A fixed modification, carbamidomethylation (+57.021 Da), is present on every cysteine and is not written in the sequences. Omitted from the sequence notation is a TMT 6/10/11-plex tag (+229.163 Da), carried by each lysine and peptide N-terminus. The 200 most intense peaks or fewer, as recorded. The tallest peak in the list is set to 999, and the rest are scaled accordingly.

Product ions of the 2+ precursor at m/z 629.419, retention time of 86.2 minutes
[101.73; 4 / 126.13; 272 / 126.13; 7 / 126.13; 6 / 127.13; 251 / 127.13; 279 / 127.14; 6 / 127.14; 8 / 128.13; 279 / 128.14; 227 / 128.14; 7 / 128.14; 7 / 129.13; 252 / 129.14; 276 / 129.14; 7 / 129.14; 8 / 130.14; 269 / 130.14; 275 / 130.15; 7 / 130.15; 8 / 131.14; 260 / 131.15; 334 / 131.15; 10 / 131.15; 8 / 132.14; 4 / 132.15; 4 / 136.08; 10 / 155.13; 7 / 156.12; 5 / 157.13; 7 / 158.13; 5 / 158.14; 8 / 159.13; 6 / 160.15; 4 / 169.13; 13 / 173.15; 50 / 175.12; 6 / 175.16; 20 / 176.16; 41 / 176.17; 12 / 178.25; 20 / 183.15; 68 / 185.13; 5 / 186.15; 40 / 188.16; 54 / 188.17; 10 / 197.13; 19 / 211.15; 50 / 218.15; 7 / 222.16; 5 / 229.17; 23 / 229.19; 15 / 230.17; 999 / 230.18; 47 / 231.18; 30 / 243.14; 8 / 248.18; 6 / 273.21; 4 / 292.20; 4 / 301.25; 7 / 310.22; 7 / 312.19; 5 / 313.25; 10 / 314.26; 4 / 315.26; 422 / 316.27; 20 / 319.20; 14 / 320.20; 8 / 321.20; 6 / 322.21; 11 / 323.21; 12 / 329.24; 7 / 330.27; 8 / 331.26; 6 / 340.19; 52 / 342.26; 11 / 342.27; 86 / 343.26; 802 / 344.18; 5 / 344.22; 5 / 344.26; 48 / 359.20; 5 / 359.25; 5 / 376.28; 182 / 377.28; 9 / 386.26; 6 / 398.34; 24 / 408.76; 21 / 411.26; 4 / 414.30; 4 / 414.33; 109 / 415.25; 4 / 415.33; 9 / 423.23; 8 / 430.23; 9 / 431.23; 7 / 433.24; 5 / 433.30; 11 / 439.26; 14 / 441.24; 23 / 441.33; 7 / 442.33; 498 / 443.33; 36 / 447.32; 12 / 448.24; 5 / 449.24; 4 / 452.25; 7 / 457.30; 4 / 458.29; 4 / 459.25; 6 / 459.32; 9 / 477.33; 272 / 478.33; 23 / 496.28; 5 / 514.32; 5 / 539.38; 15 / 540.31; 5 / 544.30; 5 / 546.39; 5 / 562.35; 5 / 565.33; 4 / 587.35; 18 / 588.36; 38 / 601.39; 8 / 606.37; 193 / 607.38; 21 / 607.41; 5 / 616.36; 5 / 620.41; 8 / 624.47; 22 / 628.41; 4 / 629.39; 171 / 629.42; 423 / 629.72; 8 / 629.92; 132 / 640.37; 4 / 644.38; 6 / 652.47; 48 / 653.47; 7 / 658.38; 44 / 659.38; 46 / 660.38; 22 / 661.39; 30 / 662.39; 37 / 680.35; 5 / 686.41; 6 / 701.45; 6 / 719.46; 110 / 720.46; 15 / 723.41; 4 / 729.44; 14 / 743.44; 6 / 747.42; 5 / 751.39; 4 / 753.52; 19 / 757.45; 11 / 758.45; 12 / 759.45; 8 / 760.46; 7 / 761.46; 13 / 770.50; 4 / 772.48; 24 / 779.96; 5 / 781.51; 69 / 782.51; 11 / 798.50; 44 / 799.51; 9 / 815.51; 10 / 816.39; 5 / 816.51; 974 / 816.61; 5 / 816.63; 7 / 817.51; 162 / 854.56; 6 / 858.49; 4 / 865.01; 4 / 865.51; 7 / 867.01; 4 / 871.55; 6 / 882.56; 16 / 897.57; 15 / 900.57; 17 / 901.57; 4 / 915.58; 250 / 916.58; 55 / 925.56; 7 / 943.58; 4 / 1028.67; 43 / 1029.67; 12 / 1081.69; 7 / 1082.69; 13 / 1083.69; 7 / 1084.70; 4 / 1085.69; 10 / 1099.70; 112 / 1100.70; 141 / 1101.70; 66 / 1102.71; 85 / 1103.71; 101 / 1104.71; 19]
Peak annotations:
mz,ion
376.28,y1 +K
477.33,y2 +T
606.37,y3 +E
719.46,y4 +L
816.51,y5 +P
408.76,y5++
915.58,y6 +V
458.29,y6++
343.26,b1 +I
442.33,b2 +V
539.38,b3 +P
652.47,b4 +L
781.51,b5 +E
882.56,b6 +T
359.25,y1-NH3
459.32,y2-H2O
588.36,y3-H2O
701.45,y4-H2O
798.50,y5-H2O
897.57,y6-H2O
315.26,a1
414.33,a2
624.47,a4
753.52,a5
854.56,a6
620.41,p-H2O++
629.42,p++
169.13,internal VP-CO
183.15,internal PL-CO
197.13,internal VP
211.15,internal PL
243.14,internal LE
310.22,internal VPL
340.19,internal PLE
344.18,internal LET
439.26,internal VPLE
441.24,internal PLET
230.17,tag ion
126.13,tag reporter
126.13,tag reporter
126.13,tag reporter
127.13,tag reporter
127.13,tag reporter
127.14,tag reporter
127.14,tag reporter
128.13,tag reporter
128.14,tag reporter
128.14,tag reporter
128.14,tag reporter
129.13,tag reporter
129.14,tag reporter
129.14,tag reporter
129.14,tag reporter
130.14,tag reporter
130.14,tag reporter
130.15,tag reporter
130.15,tag reporter
131.14,tag reporter
131.15,tag reporter
131.15,tag reporter
131.15,tag reporter
231.18,tag ion iso1
316.27,a1 iso1
344.26,b1 iso1
377.28,y1 iso1
415.33,a2 iso1
443.33,b2 iso1
478.33,y2 iso1
607.38,y3 iso1
629.92,p++ iso1
653.47,b4 iso1
720.46,y4 iso1
782.51,b5 iso1
799.51,y5-H2O iso1
817.51,y5 iso1
916.58,y6 iso1
Likeliest peptide: IVPLETK
Match confidence: 99%
Alternatives: nothing close
Molecular formula: C53[13C]8H106N10[15N]2O15; Monoisotopic mass: 1256.8110 Da; Explained intensity: 82%; Bonds covered: 6 of 6; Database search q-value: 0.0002; Organism: Desulfitobacterium hafniense

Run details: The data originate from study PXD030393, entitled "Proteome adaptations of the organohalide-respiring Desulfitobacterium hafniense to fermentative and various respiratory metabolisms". The sample was sourced from Desulfitobacterium hafniense DCB-2. Sample details: strain: DCB-2; material: cells; extract: OFF-Gel peptide fraction; fraction: 07. Enzyme used for proteolysis: trypsin. Spectra were acquired by HCD fragmentation; the instrument was Orbitrap Fusion Lumos.